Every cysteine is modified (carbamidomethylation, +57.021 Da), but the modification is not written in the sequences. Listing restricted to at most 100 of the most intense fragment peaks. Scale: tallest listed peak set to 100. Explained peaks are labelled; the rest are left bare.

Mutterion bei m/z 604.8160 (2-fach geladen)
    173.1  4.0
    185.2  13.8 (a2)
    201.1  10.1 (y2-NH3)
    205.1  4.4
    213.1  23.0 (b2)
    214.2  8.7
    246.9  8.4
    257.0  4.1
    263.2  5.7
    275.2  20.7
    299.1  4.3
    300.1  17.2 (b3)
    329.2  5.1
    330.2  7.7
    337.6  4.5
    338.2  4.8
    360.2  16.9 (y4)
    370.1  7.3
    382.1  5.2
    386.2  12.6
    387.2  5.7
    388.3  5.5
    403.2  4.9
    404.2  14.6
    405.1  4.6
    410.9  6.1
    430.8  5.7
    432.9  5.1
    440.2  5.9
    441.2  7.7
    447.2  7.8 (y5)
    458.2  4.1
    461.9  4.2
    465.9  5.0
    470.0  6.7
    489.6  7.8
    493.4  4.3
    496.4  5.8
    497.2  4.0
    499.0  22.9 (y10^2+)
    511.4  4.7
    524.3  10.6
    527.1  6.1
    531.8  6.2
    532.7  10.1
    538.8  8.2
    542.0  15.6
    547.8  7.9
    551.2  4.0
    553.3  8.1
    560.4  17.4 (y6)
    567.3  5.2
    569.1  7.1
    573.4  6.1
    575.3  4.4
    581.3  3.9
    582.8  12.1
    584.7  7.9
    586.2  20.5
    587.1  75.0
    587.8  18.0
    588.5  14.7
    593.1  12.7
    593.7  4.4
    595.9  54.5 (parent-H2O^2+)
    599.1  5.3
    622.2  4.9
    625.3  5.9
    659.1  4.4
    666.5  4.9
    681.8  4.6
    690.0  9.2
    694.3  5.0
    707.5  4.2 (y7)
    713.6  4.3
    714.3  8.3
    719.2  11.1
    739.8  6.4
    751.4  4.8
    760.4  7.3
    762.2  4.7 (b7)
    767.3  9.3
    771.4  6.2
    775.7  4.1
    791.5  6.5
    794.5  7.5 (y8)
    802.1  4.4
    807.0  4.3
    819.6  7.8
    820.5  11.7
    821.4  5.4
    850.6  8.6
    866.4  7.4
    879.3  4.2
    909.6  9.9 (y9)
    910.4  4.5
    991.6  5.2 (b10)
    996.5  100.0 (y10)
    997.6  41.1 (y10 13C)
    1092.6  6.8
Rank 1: LVSDSM[+15.9949]ISAAAK (prob. 0.99)
Matched intensity: 35%
Cleavages seen: 8 of 11
Observed mass: 1207.617 Da
Order taken from the database: L1-V2, A11-K12

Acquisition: Sample source (organism): Cutibacterium granulosum DSM 20700. For digestion, trypsin was used. Instrument: Orbitrap Fusion Lumos, CID. MS2 resolution: low (0.5 m/z tolerance).